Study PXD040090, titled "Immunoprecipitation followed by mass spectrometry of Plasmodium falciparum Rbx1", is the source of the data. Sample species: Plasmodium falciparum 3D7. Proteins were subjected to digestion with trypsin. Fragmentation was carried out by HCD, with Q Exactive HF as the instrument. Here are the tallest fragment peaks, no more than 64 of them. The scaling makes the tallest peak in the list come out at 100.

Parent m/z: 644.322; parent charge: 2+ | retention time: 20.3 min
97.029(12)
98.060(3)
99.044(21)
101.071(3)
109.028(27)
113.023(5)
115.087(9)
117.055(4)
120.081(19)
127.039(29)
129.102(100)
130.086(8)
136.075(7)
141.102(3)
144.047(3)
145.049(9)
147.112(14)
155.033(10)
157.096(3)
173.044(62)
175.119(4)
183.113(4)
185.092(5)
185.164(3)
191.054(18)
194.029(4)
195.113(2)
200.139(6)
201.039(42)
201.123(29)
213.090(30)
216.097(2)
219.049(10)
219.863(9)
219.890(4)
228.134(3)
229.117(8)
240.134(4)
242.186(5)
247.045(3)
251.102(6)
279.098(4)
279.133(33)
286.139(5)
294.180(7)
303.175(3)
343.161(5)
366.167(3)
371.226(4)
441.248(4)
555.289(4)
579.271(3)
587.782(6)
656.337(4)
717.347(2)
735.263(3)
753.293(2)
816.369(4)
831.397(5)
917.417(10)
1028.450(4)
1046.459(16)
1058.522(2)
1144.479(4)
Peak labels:
* 120.081 = Imm-F
* 129.102 = y1-H2O
* 130.086 = y1-NH3
* 147.112 = y1
* 294.180 = y2
* 441.248 = y3
Suggested sequence: KNKTDMEFFK - 90%
Modifications: none
Calculated monoisotopic mass: 1286.6329 Da
Share of listed intensity explained: 22%
Backbone bonds with an ion: 3 of 9
Source protein: Exosome complex exonuclease RRP6 (PF3D7_1449700, Q8IKX8)
Species: Plasmodium falciparum
Precursor neutral mass: 1286.629 Da